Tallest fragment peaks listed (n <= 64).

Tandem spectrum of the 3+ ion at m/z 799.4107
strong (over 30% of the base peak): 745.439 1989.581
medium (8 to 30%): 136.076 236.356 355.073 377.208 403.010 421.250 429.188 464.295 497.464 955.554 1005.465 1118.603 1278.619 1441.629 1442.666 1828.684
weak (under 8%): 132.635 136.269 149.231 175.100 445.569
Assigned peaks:
ion	m/z
y3	377.208
y8	1005.465
y11	1441.629
b4	421.250
b7	745.439
b9	955.554
b10	1118.603
immonium Y	136.076
Best hit: AVLHPINPIYC(cam)IEEQELTEK
Confidence in the match: probable, 90%
PTMs: carbamidomethylation on C11; Formula: C107H170N26O34S; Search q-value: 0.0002; Organism: Trichoplusia ni; Observed mass: 2395.210 Da

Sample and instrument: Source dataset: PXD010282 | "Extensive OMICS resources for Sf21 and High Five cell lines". The study's record names Spodoptera frugiperda and Trichoplusia ni. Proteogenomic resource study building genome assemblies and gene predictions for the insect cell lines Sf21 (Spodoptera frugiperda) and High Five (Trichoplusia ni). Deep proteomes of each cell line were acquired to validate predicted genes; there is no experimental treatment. Recorded for this sample: strain: High Five; material: cells; extract: tryptic peptides, high pH reversed-phase prefractionated; method: MaxQuant Andromeda peak list, HCD FTMS. Protease used: trypsin. Peaks come from MaxQuant's processed lists, in which most multiply charged fragments are given as 1+.